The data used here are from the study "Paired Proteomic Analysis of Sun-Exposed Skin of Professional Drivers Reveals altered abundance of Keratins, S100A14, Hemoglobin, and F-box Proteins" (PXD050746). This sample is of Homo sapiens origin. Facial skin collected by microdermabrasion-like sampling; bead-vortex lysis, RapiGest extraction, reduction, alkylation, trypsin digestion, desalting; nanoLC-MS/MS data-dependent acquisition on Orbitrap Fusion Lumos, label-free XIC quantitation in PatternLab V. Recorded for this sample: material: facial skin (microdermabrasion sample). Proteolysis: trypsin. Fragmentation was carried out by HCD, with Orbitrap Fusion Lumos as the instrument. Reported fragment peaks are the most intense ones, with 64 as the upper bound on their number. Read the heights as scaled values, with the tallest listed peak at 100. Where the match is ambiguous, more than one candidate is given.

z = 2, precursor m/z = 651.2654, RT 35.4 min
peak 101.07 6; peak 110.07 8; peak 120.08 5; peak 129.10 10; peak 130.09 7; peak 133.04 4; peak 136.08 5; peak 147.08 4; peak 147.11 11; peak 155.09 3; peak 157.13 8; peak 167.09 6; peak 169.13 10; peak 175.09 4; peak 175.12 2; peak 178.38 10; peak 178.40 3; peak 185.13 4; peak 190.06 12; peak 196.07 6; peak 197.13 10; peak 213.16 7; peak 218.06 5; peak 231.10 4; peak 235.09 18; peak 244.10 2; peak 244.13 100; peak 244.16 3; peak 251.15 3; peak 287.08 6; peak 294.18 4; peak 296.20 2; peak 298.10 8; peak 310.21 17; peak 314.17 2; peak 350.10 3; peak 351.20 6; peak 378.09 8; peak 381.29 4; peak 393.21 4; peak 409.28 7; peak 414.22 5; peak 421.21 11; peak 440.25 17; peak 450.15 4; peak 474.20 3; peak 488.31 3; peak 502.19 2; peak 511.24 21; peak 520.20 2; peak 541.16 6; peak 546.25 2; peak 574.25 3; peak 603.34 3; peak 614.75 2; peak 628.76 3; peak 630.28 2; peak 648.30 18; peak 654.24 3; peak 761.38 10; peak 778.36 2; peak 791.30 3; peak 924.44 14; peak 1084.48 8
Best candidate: (cam)-C(cam)C(cam)YLHC(cam)GFK (prob. 0.90)
PTMs: carbamidomethylation on the N-terminus, carbamidomethylation on C1, carbamidomethylation on C2 and carbamidomethylation on C6
Molecular formula: C55H80N16O15S3
Backbone bonds with an ion: 8 of 8
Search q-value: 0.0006
Source protein: WAP four-disulfide core domain protein 12 (WFDC12, Q8WWY7)
Protein positions: 61-69
Protein's organism: Homo sapiens
Measured neutral mass: 1300.516 Da
Order not shown by the fragments: none
Labelled peaks: 110.07 immonium H | 120.08 immonium F | 129.10 y1-18 | 130.09 y1-17 | 133.04 immonium C(cam) | 136.08 immonium Y | 147.11 y1 | 190.06 a1 | 218.06 b1 | 294.18 y2 | 350.10 a2 | 351.20 y3 | 378.09 b2 | 414.22 int YLH | 502.19 int HC(cam)GF | 511.24 y4 | 541.16 b3 | 574.25 int C(cam)YLH | 648.30 y5 | 654.24 b4 | 761.38 y6 | 791.30 b5 | 924.44 y7 | 1084.48 y8